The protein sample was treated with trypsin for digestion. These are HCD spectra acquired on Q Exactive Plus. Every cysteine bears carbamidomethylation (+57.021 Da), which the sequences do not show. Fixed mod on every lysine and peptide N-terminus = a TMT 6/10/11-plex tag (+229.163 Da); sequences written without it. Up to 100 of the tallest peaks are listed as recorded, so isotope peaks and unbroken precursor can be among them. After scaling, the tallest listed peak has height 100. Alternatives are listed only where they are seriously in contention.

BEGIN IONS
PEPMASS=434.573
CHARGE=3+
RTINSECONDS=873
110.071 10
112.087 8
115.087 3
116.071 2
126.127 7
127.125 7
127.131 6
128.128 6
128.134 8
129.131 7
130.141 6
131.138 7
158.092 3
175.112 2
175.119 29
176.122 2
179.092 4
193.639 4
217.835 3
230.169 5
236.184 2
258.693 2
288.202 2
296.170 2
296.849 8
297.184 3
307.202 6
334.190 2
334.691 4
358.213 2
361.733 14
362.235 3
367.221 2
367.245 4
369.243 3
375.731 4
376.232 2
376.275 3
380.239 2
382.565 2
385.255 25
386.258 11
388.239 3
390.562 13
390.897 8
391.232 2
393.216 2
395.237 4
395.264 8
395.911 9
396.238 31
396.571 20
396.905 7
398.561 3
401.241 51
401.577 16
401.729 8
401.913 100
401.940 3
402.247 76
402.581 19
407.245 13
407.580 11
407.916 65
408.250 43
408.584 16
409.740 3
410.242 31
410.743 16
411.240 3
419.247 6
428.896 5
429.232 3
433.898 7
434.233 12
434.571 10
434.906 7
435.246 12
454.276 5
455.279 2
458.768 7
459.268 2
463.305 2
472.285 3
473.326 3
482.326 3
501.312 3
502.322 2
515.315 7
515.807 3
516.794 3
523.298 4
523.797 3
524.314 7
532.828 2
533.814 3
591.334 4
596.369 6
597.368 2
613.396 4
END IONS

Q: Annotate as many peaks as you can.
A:
| m/z | ion |
|---|---|
| 110.07 | Imm-H |
| 112.09 | Imm-R-NH3 |
| 126.13 | reporter ion |
| 127.13 | reporter ion |
| 127.13 | reporter ion |
| 128.13 | reporter ion |
| 128.13 | reporter ion |
| 129.13 | reporter ion |
| 130.14 | reporter ion |
| 131.14 | reporter ion |
| 158.09 | y1-NH3 |
| 175.12 | y1 |
| 176.12 | y1 13C |
| 193.64 | b1++ |
| 230.17 | intact tag |
| 288.20 | y2 |
| 296.17 | y5-H3PO4++ |
| 307.20 | b3++ |
| 367.22 | b4-NH3++ |
| 367.25 | y3-H2O |
| 375.73 | b4++ |
| 376.23 | b4++ 13C |
| 385.26 | y3 |
| 386.26 | y3 13C |
| 401.91 | prec-H3PO4+++ |
| 402.25 | prec-H3PO4+++ 13C |
| 402.58 | prec-H3PO4+++ 13C2 |
| 410.24 | b5-H3PO4++ |
| 410.74 | b5-H3PO4++ 13C |
| 428.90 | prec-NH3+++ |
| 429.23 | prec-NH3+++ 13C |
| 434.57 | prec+++ |
| 434.91 | prec+++ 13C |
| 454.28 | y4-H3PO4 |
| 455.28 | y4-H3PO4 13C |
| 458.77 | b6-H3PO4++ |
| 459.27 | b6-H3PO4++ 13C |
| 482.33 | b2-NH3 |
| 515.32 | b7-H3PO4++ |
| 591.33 | y5-H3PO4 |
| 596.37 | b3-NH3 |
| 597.37 | b3-NH3 13C |
| 613.40 | b3 |

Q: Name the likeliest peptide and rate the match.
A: RLNHS(+79.97)PLR, 99%